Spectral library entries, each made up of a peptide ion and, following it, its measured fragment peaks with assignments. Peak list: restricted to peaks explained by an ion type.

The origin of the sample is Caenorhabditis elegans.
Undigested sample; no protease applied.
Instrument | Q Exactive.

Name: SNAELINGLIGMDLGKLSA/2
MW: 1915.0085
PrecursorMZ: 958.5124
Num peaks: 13
202.082 28 b2
273.120 15 b3
402.162 41 b4
475.287 13 y5
497.232 17 b5-H2O
515.246 47 b5
628.331 19 b6
891.463 54 y9
912.482 16 b9
1004.546 19 y10
1174.649 24 y12
1288.697 100 y13
1401.794 49 y14
Certainty: firm, 99%

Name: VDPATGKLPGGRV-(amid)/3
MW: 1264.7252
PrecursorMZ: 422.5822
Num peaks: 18
141.101 4 PA-CO internal
169.096 7 PA internal
186.122 2 GK internal
187.107 8 a2
215.101 7 b2
387.243 4 y4
400.252 3 TGKL internal
455.257 4 PATGK internal
484.296 52 y5
568.341 8 PATGKL internal
597.380 9 y6
782.498 4 y8
883.545 15 y9
954.583 19 y10
1033.625 11 y11-H2O
1051.630 100 y11
1166.658 6 y12
1265.722 3 p
Certainty: firm, 99%

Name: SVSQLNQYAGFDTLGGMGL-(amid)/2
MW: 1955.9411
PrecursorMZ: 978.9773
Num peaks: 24
187.107 22 b2
216.097 15 SQ internal
246.089 16 GGM internal
303.110 17 GGMG internal
384.185 17 b4-H2O
402.196 19 b4
497.269 12 b5-H2O
515.279 34 b5
629.322 20 b6
740.356 27 b7-NH3
757.379 35 b7
902.434 14 b8-H2O
903.422 27 b8-NH3
920.442 41 b8
974.458 16 b9-NH3
991.478 22 b9
1195.568 22 b11
1310.595 22 b12
1393.633 41 b13-H2O
1411.637 100 b13
1524.721 23 b14
1581.739 43 b15
1620.755 24 b16-H2O
1638.760 70 b16
Certainty: firm, 99%